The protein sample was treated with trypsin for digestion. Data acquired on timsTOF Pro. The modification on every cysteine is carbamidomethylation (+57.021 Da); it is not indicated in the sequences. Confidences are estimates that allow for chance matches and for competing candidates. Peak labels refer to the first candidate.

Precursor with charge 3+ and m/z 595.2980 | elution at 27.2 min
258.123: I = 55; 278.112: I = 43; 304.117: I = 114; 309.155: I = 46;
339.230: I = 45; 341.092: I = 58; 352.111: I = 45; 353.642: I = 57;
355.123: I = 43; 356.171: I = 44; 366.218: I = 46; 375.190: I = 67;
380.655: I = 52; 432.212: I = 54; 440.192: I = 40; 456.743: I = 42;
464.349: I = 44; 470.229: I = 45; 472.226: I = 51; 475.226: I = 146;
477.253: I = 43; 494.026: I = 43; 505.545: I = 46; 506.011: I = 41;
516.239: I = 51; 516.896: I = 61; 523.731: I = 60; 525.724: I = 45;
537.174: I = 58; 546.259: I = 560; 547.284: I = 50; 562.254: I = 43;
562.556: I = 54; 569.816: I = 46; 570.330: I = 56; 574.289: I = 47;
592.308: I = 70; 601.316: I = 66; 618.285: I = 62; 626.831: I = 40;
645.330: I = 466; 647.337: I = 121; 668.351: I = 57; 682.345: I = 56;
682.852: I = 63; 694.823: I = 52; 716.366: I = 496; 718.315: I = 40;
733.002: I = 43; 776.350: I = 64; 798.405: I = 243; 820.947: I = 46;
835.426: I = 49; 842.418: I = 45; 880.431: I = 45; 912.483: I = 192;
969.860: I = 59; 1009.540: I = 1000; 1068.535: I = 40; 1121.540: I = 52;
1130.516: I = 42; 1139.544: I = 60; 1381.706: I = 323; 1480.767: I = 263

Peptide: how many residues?
It contains 17 residues.

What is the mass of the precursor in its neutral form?
(m/z − 1.00728) × 3 = 1782.872 Da.

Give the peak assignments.
y4 (475.226) | y5 +A (546.259) | y6 +V (645.330) | y7 +A (716.366) | y9 +PV (912.483) | y9(2+) (456.743) | y10 +P (1009.540) | y12(2+) +DK (626.831) | y13 +E (1381.706) | y14 +V (1480.767) | y15(2+) +D (798.405) | b3 +TSD (304.117) | b10 (1068.535) | b11 +A (1139.544) | y13-18(2+) (682.345) | y13-17(2+) (682.852) | b11-18 (1121.540)

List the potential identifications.
1. TSDVEDKPPVAVAGQDR, 99%